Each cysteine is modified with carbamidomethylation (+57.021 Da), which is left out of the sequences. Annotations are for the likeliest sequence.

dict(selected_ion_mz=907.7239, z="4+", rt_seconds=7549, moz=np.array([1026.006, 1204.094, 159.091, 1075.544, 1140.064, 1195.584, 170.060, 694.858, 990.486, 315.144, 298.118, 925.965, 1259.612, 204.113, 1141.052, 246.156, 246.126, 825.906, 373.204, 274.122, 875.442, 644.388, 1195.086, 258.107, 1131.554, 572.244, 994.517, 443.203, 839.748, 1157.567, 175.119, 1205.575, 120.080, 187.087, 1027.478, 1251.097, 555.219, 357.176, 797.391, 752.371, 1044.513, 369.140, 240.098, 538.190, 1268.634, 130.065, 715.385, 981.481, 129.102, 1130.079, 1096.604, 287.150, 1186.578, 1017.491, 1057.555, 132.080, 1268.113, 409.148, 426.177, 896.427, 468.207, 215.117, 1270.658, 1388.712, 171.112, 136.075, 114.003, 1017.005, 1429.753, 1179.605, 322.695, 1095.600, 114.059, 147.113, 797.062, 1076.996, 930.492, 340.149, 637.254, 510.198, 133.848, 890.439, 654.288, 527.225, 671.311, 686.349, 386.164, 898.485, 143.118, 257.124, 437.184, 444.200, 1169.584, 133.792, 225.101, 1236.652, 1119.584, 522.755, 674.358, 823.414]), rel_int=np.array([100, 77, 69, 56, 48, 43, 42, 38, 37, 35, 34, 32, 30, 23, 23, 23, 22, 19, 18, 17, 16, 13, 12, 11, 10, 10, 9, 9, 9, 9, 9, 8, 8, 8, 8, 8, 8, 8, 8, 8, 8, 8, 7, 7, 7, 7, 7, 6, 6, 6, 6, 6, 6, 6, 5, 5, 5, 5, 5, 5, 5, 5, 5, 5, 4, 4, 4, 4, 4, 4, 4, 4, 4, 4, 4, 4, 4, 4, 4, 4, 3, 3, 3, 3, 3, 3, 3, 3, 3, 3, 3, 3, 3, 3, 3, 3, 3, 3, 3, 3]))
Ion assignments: 147.113: y1 +K | 373.204: y3 +PE | 674.358: y6 +GML | 1057.555: y9 +HFV | 1429.753: y12 +PFK | 715.385: y12^2 | 823.414: y14^2 +TD | 930.492: y16^2 +TI | 994.517: y18^2 +GA | 1130.079: y21^2 +GDV | 1179.605: y22^2 +V | 274.122: b2 +CI | 1044.513: b9 | 522.755: b9^2 | 1157.567: b10 +I | 1270.658: b11 +L | 129.102: y1-H2O | 1027.478: b9-NH3 | 1140.064: b22-NH3^2 | 246.126: a2 | 120.080: imm F
Hits:
  CIVVEEGKEILVGDVGATITDPFKHFVGMLPEK | 0.90
Modifications: only the fixed ones | Explained intensity: 16% | Cleavages seen: 13 of 32 | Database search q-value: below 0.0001 | Protein match: Destrin (Dstn, Q9R0P5) | Residues: 46-78 | Taxon: Mus musculus | Residues whose order the peaks leave open: C1-I2, V3-E9, G13-V15, G16-A17, T18-I19, T20-D21, P22-K24, H25-V27, G28-L30, P31-E32

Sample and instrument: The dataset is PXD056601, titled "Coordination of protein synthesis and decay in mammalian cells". Organism of origin: Mus musculus. Protease: trypsin. Mass spectrometer: Orbitrap Exploris 480. Fragmentation method: HCD.